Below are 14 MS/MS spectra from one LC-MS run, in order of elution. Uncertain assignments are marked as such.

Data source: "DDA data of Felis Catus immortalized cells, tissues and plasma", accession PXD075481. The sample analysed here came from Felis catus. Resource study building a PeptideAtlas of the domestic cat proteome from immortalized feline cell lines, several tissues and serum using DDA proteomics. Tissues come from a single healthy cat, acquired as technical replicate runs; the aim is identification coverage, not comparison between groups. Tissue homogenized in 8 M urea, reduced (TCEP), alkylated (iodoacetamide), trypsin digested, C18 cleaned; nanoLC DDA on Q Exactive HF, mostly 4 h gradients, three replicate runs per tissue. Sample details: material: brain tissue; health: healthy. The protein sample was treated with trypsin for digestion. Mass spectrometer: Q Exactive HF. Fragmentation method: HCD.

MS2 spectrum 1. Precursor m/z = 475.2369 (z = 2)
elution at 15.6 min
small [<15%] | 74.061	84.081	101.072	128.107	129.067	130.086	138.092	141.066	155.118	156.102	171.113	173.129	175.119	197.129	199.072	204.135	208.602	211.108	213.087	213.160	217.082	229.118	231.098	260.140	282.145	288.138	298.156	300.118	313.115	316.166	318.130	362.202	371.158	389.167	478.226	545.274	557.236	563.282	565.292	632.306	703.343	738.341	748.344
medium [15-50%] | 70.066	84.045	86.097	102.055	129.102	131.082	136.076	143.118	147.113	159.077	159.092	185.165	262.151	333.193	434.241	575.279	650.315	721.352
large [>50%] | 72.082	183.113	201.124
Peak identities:
147.113  y1
333.193  y2
434.241  y3
563.282  y4
282.145  y4^2
650.315  y5
721.352  y6
229.118  b2
129.102  y1-H2O
130.086  y1-NH3
316.166  y2-NH3
545.274  y4-H2O
632.306  y5-H2O
703.343  y6-H2O
211.108  b2-H2O
102.055  a1
201.124  a2
131.082  internal AS-CO
141.066  internal AS-H2O
143.118  internal VA-CO
159.077  internal AS
171.113  internal VA
199.072  internal SE-H2O
213.087  internal ET-H2O
217.082  internal SE
231.098  internal ET
300.118  internal SET-H2O
318.130  internal SET
389.167  internal ASET
72.082  immonium V
74.061  immonium T
84.045  immonium E-H2O
84.081  immonium K-NH3
159.092  immonium W
Top hit: EVASETWK, 95%
Chemical formula: C42H64N10O15
Precursor mass error: +4.2 ppm
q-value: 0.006
Species: Felis catus

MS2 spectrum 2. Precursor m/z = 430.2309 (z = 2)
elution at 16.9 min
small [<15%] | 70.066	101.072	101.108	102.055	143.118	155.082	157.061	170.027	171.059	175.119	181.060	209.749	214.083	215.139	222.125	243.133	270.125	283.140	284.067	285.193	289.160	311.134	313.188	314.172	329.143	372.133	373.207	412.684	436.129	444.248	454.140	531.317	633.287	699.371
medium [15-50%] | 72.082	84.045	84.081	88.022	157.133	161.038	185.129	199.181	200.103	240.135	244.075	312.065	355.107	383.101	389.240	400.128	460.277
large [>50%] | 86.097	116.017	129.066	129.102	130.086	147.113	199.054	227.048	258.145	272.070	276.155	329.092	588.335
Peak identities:
147.113  y1
276.155  y2
389.240  y3
460.277  y4
531.317  y5
200.103  b2
329.143  b3
129.102  y1-H2O
130.086  y1-NH3
258.145  y2-H2O
311.134  b3-H2O
314.172  internal ALE
84.045  immonium E-H2O
84.081  immonium K-NH3
86.097  immonium L/I
101.072  immonium Q
101.108  immonium K
102.055  immonium E
Top hit: AQEAALEK, 90%
Chemical formula: C36H62N10O14
Precursor mass error: +3.0 ppm
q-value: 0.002
Species: Felis catus

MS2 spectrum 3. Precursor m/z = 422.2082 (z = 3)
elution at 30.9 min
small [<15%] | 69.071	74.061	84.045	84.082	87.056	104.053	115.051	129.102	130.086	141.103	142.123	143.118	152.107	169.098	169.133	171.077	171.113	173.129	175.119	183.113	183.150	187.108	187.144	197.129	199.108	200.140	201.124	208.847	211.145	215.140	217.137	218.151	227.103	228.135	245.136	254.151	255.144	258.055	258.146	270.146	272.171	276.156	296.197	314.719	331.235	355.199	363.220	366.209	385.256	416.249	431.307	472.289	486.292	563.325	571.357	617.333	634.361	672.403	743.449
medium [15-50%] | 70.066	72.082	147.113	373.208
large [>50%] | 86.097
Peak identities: -
Top hit: not identified

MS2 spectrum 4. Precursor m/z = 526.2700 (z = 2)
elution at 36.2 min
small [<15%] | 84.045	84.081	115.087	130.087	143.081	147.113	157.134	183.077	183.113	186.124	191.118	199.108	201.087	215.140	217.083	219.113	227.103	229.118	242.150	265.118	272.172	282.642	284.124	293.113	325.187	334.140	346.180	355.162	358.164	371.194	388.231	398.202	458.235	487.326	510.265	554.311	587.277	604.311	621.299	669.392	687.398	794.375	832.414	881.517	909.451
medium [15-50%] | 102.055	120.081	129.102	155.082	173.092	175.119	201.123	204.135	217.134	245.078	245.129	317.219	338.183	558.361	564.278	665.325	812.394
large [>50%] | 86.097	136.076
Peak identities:
175.119  y1
338.183  y2
564.278  y4
282.642  y4^2
665.325  y5
812.394  y6
909.451  y7
143.081  b2
115.087  a2
84.045  immonium E-H2O
102.055  immonium E
120.081  immonium F
136.076  immonium Y
Top hit: AAPFTPEYR, 85%
Chemical formula: C49H70N12O14
Precursor mass error: +11.4 ppm
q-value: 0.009
Species: Felis catus

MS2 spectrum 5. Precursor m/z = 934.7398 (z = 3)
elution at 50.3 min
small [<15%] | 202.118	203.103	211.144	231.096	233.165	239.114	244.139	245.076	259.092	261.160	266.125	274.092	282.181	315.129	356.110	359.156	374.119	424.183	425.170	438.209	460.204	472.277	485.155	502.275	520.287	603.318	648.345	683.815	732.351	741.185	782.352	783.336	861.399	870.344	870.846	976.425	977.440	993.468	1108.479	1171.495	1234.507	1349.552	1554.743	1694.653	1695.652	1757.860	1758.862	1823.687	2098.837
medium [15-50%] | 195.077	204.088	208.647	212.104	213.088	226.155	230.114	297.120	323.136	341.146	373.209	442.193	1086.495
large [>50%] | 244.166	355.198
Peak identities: -
Top hit: no reliable match

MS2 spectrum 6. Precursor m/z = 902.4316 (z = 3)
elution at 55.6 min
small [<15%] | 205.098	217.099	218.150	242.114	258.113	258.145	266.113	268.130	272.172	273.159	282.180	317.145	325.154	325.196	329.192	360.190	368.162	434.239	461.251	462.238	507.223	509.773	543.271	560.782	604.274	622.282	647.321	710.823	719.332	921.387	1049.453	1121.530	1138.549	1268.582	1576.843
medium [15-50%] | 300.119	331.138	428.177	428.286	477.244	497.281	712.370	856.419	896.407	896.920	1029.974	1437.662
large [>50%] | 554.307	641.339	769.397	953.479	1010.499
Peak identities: -
Top hit: unidentified

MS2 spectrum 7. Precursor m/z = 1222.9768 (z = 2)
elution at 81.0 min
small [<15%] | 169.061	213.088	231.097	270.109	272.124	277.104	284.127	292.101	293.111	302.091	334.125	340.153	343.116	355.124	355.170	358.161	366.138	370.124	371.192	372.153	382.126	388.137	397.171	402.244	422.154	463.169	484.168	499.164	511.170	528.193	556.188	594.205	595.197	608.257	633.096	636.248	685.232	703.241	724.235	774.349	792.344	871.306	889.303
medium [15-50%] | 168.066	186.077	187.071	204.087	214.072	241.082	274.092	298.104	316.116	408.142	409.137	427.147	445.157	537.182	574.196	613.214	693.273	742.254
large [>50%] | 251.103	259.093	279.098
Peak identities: -
Top hit: unassigned

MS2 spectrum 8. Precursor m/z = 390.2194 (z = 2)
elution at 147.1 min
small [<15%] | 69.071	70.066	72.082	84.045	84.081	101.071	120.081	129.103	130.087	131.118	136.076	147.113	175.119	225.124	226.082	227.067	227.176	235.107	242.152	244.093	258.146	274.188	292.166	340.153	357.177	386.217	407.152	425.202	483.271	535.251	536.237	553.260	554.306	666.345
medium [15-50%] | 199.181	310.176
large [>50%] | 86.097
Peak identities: -
Top hit: not identified

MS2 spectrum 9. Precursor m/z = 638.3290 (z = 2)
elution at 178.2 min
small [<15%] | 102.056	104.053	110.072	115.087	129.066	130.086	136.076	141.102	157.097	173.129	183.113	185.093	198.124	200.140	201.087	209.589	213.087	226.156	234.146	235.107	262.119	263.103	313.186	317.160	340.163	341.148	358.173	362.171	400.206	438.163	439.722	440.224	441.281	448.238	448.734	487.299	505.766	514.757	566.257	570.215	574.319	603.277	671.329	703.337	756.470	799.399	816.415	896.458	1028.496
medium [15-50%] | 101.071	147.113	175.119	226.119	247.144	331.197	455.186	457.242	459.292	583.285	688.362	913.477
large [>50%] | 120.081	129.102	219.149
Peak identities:
147.113  y1
234.146  y2
331.197  y3
459.292  y4
574.319  y5
688.362  y6
816.415  y7
913.477  y8
457.242  y8^2
1028.496  y9
514.757  y9^2
247.144  b2
362.171  b3
129.102  y1-H2O
130.086  y1-NH3
313.186  y3-H2O
441.281  y4-H2O
671.329  y6-NH3
799.399  y7-NH3
400.206  y7-NH3^2
896.458  y8-NH3
448.238  y8-H2O^2
219.149  a2
157.097  internal PS-CO
185.093  internal PS
198.124  internal PQ-CO
213.087  internal DP
226.119  internal PQ
226.156  internal KP
235.107  internal FD-CO
263.103  internal FD
340.163  internal PQN
341.148  internal DPQ
358.173  internal NDK
455.186  internal DPQN
583.285  internal PQNDK
101.071  immonium Q
120.081  immonium F
Top hit: VFDPQNDKPSK isolated at M+1, 90%
Chemical formula: C56H87N15O19

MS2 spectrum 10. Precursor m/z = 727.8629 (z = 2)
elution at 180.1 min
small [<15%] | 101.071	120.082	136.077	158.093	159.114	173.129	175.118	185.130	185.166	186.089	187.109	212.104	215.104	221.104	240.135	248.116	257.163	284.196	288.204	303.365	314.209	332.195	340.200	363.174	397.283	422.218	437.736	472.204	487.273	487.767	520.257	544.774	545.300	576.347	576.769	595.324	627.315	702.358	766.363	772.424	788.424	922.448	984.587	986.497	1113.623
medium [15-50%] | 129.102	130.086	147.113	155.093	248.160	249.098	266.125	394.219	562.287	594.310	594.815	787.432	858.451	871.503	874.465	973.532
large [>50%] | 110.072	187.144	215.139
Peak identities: -
Top hit: not identified

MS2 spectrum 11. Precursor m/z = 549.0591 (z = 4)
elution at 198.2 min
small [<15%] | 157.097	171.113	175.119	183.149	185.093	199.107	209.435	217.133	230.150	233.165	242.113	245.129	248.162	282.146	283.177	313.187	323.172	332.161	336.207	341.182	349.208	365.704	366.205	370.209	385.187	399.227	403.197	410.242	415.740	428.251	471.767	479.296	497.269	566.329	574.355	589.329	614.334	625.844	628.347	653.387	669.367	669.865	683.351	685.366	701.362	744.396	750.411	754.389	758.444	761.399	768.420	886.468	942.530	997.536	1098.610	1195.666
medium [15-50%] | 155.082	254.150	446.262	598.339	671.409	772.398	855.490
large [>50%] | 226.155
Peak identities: -
Top hit: unassigned

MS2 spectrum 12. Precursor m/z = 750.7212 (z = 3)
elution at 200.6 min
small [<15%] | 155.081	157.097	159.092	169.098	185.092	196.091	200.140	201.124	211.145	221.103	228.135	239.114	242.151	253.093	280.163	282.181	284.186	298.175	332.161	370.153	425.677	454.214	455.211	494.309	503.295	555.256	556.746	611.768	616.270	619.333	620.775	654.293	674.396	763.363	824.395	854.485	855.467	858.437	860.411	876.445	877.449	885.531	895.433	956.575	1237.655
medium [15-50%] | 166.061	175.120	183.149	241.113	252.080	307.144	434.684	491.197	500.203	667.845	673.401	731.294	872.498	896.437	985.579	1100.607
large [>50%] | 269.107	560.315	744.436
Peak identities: -
Top hit: no peptide assigned

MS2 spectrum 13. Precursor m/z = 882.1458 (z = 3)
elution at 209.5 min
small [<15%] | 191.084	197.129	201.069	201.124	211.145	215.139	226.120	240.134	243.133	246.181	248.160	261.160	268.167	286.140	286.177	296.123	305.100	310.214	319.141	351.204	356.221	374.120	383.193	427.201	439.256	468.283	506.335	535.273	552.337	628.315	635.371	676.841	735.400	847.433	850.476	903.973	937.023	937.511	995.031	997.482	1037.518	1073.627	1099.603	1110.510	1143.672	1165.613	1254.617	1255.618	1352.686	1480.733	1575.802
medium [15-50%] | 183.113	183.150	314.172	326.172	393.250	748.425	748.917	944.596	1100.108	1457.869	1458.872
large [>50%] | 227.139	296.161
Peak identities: -
Top hit: not identified

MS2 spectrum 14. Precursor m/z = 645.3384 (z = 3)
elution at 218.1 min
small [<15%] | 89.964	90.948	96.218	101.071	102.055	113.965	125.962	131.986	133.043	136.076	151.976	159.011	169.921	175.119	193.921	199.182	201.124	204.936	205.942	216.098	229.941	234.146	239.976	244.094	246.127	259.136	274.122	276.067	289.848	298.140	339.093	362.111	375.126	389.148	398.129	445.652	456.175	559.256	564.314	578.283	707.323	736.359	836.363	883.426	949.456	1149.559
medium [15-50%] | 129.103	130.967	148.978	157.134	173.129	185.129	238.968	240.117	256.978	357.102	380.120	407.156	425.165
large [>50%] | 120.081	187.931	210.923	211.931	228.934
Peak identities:
234.146  y2
578.283  y5
707.323  y6
836.363  y7
949.456  y8
1149.559  y10
185.129  b2
559.256  b5
129.103  y1-H2O
157.134  a2
102.055  immonium E
133.043  immonium C(cam)
Top hit: AIVDC[Carbamidomethyl]IISIIEENTESK, 90%
Chemical formula: C82H140N20O31S
Precursor mass error: +11.3 ppm
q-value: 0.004
Species: Felis catus